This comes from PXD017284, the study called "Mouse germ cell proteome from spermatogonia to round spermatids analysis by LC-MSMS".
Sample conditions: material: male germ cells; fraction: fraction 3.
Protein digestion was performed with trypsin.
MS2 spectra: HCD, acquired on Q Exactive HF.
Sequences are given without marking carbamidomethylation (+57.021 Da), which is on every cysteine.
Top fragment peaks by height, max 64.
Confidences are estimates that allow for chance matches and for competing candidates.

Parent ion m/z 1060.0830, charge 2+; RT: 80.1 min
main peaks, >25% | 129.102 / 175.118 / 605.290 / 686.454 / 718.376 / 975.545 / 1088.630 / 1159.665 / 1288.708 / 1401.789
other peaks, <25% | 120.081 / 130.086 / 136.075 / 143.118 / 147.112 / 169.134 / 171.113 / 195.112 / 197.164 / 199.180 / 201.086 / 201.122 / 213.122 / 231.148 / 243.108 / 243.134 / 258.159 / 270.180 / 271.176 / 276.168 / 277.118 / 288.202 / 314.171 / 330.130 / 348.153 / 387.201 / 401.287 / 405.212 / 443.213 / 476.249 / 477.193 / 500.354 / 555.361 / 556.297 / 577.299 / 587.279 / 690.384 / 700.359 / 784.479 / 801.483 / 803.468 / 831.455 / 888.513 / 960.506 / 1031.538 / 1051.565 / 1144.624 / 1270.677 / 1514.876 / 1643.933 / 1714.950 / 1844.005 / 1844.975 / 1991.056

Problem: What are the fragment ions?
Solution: 120.081: F immonium; 175.118: y1; 201.086: int(EA); 201.122: int(IS); 243.134: int(EI); 258.159: b2-H2O; 271.176: y2-NH3; 276.168: b2; 277.118: int(FE); 288.202: y2; 314.171: int(AEI); 330.130: int(EAE); 348.153: int(FEA); 387.201: b3-H2O; 401.287: y3; 405.212: b3; 443.213: int(EAEI); 476.249: b4; 500.354: y4; 577.299: a5; 587.279: b5-H2O; 605.290: b5; 686.454: y6; 690.384: a6; 700.359: b6-H2O; 718.376: b6; 801.483: y7; 803.468: a7; 831.455: b7; 888.513: y8; 960.506: b8; 975.545: y9; 1031.538: b9; 1051.565: p-NH3^2+; 1088.630: y10; 1144.624: b10; 1159.665: y11; 1288.708: y12; 1401.789: y13; 1514.876: y14; 1714.950: y16; 1844.005: y17; 1991.056: y18

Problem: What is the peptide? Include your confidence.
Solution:
1) KFEAEILEAISSN[+0.9840]SVVIIR, probability 99%

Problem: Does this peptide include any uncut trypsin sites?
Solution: Yes: after K1 (1 in all).